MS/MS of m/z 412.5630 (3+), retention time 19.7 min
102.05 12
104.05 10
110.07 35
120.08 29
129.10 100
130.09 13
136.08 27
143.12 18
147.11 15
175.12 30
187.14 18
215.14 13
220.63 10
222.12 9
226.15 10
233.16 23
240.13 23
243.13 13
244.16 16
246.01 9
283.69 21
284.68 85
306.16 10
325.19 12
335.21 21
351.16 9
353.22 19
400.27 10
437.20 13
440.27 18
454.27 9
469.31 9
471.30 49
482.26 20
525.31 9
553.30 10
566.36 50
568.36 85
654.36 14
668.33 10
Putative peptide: [Gln->pyro-Glu]-QKLEADPARPK - 0.99
Mods: cyclisation to pyroglutamate on the N-terminus; Formula: C54H90N16O17; Precursor error: +0.1 ppm; Intensity explained: 59%; Bond coverage: 9 of 10; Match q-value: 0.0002; Order not fixed by the main ion series: Q1-K2
Annotated peaks:
102.05 12 imm. E
104.05 10 ?
110.07 35 ?
120.08 29 ?
129.10 100 y_1-H2O
130.09 13 y_1-NH3
136.08 27 ?
143.12 18 ?
147.11 15 y_1
175.12 30 ?
187.14 18 ?
215.14 13 int(LE-CO)
220.63 10 ?
222.12 9 b_2-H2O
226.15 10 y_2-H2O
233.16 23 ?
240.13 23 b_2
243.13 13 int(LE)
244.16 16 y_2
246.01 9 ?
283.69 21 ?
284.68 85 y_5(2+)
306.16 10 ?
325.19 12 ?
335.21 21 b_3-H2O
351.16 9 ?
353.22 19 b_3
400.27 10 y_3
437.20 13 ?
440.27 18 ?
454.27 9 y_4-NH3
469.31 9 ?
471.30 49 y_4
482.26 20 b_4
525.31 9 ?
553.30 10 b_5
566.36 50 ?
568.36 85 y_5
654.36 14 ?
668.33 10 b_6

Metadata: Protease used: trypsin. Run on Q Exactive HF.